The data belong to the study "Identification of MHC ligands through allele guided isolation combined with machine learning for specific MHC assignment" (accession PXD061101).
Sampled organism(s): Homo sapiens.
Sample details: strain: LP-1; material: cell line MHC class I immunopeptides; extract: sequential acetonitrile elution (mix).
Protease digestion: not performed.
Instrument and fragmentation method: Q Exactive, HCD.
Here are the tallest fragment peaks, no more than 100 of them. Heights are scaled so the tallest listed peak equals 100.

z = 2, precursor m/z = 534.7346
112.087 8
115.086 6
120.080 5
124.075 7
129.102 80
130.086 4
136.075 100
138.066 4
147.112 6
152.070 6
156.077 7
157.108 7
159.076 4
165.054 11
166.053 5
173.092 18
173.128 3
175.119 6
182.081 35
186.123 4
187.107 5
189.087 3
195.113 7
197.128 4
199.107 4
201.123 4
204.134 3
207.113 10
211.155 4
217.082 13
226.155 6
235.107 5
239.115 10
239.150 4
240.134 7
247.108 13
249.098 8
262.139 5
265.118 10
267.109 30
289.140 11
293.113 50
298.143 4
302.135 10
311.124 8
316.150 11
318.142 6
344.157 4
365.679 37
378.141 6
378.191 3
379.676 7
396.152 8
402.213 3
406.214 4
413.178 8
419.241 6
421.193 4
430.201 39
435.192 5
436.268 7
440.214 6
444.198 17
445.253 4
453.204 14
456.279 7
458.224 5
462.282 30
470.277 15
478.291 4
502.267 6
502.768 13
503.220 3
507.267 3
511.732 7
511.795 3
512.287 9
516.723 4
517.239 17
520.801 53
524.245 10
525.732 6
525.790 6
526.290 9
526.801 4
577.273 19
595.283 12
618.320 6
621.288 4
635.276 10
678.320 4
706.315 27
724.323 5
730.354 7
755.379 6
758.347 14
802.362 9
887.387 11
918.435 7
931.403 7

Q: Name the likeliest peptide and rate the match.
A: HEEKAYEY
Confidence: 0.99

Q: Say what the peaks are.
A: 182.081 = y1 | 311.124 = y2 | 802.362 = y6 | 931.403 = y7 | 267.109 = b2 | 396.152 = b3 | 524.245 = b4 | 595.283 = b5 | 298.143 = b5^2 | 758.347 = b6 | 379.676 = b6^2 | 887.387 = b7 | 444.198 = b7^2 | 293.113 = y2-H2O | 249.098 = b2-H2O | 378.141 = b3-H2O | 577.273 = b5-H2O | 289.140 = b5-H2O^2 | 435.192 = b7-H2O^2 | 239.115 = a2 | 730.354 = a6 | 525.732 = prec-H2O^2 | 458.224 = internal EEKA | 136.075 = immonium Y

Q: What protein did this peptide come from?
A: Zinc finger protein 655 (ZNF655, Q8N720), residues 353 to 360.